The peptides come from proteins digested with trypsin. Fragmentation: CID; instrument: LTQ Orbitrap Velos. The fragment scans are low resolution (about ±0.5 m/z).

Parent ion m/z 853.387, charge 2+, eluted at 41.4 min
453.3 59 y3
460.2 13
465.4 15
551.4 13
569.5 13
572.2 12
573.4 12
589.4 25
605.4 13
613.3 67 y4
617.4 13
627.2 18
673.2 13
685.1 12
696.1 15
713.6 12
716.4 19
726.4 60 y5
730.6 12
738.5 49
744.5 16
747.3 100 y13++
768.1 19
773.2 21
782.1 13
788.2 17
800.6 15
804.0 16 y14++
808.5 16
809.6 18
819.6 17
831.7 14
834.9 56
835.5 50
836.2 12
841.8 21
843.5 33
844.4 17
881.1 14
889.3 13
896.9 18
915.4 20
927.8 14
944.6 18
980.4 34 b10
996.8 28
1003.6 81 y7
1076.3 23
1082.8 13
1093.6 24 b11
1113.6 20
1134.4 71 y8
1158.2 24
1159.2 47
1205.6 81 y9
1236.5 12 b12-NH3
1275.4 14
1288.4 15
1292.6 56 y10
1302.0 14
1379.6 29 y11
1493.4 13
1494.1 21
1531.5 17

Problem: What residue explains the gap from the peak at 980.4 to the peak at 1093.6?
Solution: Peak-to-peak difference 113.2; matches leucine or isoleucine (L/I), residue mass 113.1.

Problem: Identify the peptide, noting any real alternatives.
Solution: VLGGSSAMNYLC[Carbamidomethyl]YDR (confident)

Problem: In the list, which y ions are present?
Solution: y3, y4, y5, y7, y8, y9, y10, y11, y13 and y14.

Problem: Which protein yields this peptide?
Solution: Glucose-methanol-choline oxidoreductase N-terminal domain-containing protein (BN1708_015652, A0A0G4M6Y8), residues 104 to 118 (not unique: other genes encoding it, 4).

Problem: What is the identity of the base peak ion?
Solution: m/z 747.3 is due to y13++, that is, the last 13 residues (GGSSAMNYLCYDR), charge 2+.

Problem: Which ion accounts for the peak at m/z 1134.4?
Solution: At m/z 1134.4: y8, corresponding to the last 8 residues (MNYLCYDR), charge 1+.